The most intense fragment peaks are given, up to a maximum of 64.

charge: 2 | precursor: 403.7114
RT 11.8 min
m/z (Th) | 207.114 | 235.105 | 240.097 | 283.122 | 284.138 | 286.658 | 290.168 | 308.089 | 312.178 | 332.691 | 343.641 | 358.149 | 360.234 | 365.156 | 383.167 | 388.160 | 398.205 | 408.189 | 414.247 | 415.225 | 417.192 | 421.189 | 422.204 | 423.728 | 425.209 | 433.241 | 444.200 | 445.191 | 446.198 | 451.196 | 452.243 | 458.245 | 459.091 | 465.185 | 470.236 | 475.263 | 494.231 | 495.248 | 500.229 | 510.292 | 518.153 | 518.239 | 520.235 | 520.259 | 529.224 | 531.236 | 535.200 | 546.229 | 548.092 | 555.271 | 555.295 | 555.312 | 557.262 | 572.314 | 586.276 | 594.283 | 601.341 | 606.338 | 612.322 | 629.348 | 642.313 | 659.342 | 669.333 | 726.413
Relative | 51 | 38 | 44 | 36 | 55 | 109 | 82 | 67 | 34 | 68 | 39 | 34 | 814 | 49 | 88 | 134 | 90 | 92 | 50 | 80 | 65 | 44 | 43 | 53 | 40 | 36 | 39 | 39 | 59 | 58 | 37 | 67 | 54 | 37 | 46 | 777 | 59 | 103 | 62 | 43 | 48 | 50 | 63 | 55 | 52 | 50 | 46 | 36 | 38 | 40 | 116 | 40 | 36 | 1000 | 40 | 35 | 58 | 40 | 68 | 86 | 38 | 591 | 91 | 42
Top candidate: FSPDGKR [0.90]
PTMs: none
Formula: C35H55N11O11
Theoretical neutral mass: 805.4083 Da
Mass error: -0.0 ppm
Backbone bonds with an ion: 4 of 6
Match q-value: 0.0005
Source protein: TolB protein (CCNA_00115, A0A0H3C2S9)
Residues: 113-119
Species: Caulobacter vibrioides
Order not shown by the fragments: G5-R7
Fragment ions: 207.114: a2 | 235.105: b2 | 286.658: y5^2+ | 360.234: y3 | 475.263: y4 | 555.295: y5-NH3 | 572.314: y5 | 642.313: y6-NH3 | 659.342: y6

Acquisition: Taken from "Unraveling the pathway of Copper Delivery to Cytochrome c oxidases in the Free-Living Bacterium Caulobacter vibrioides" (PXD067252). The sample material stems from Caulobacter vibrioides NA1000. Sample conditions: strain: NA1000; material: whole cells. Enzyme used for proteolysis: trypsin. Instrument: timsTOF Pro.